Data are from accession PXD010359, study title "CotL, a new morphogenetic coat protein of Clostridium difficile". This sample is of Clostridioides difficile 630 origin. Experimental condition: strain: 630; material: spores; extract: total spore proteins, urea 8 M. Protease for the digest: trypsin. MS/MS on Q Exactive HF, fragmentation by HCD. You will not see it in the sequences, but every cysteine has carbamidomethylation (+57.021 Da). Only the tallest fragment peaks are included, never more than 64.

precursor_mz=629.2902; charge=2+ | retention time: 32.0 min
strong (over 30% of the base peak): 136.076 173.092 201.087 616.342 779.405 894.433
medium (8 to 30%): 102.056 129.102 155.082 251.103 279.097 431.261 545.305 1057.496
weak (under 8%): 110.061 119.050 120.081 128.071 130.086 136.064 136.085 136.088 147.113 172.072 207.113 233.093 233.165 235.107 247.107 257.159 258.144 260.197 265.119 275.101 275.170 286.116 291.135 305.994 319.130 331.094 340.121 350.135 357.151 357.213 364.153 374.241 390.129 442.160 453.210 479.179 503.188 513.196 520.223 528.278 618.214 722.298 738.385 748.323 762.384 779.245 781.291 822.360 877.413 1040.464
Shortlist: {"AEYDYANGNIK": "99%"}
PTMs: none
Molecular formula: C55H80N14O20
Theoretical neutral mass: 1256.5673 Da
Intensity explained: 84%
Bonds covered: 9 of 10
From protein: endopeptidase La (CD630_05640, Q189A7)
Protein positions: 306-316
Protein's organism: Clostridioides difficile
Precursor neutral mass: 1256.566 Da
Residues whose order the peaks leave open: A1-E2
Peak assignments:
imm E 102.056
y1-H2O 129.102
y1-NH3 130.086
imm Y 136.076
y1 147.113
int. NG 172.072
a2 173.092
b2 201.087
int. YA-CO 207.113
int. YA 235.107
int. YD-CO 251.103
y2 260.197
int. YD 279.097
int. NGN 286.116
int. DYA 350.135
int. ANGN 357.151
y3-NH3 357.213
b3 364.153
y3 374.241
y4 431.261
int. YDY 442.160
b4 479.179
int. YDYA 513.196
y5-NH3 528.278
y5 545.305
y6 616.342
y7-NH3 762.384
y7 779.405
y8-NH3 877.413
y8 894.433
y9-NH3 1040.464
y9 1057.496